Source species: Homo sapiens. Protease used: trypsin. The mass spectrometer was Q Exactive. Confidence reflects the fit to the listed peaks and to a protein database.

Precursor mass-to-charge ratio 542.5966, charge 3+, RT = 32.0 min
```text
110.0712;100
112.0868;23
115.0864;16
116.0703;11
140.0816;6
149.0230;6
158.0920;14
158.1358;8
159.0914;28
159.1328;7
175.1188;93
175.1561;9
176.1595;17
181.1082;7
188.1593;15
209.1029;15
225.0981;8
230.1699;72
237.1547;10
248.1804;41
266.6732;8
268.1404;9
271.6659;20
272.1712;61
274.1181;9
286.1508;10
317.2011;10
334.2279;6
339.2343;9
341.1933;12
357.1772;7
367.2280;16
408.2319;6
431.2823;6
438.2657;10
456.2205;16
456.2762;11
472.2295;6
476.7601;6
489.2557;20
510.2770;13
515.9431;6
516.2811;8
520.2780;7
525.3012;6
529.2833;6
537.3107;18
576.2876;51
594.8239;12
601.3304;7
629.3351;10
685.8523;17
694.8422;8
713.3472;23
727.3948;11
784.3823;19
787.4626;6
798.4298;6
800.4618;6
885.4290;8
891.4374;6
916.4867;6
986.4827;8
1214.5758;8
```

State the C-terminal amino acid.
The residue is arginine (R).

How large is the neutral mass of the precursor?
Subtract 1.00728 from the m/z and multiply the result by 3: 1624.768 Da.

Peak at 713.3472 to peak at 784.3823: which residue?
Observed difference: 71.0351. Matching residue: alanine (A). Residue mass: 71.0371.

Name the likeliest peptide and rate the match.
(+229.16)-SRS(+79.97)TTAHSWQR [almost certain, 98%]

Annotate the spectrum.
110.0712 (imm. H), 112.0868 (imm. R-NH3), 158.0920 (y1-NH3), 159.0914 (imm. W), 175.1188 (y1), 181.1082 (int(AH-CO)), 209.1029 (int(AH)), 225.0981 (int(HS)), 230.1699 (tag ion), 237.1547 (b2²⁺), 271.6659 (b3-H3PO4²⁺), 274.1181 (int(SW)), 286.1508 (y2-NH3), 317.2011 (b1), 357.1772 (y5²⁺), 408.2319 (b6-H3PO4²⁺), 456.2762 (b2-NH3), 472.2295 (y3-NH3), 476.7601 (b7-H3PO4²⁺), 489.2557 (y3), 520.2780 (b8-H3PO4²⁺), 576.2876 (y4), 713.3472 (y5), 784.3823 (y6), 885.4290 (y7), 986.4827 (y8)

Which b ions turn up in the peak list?
b1 and b2.

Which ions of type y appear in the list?
y1, y3, y4, y5, y6, y7 and y8.

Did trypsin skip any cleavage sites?
1 missed, following R2.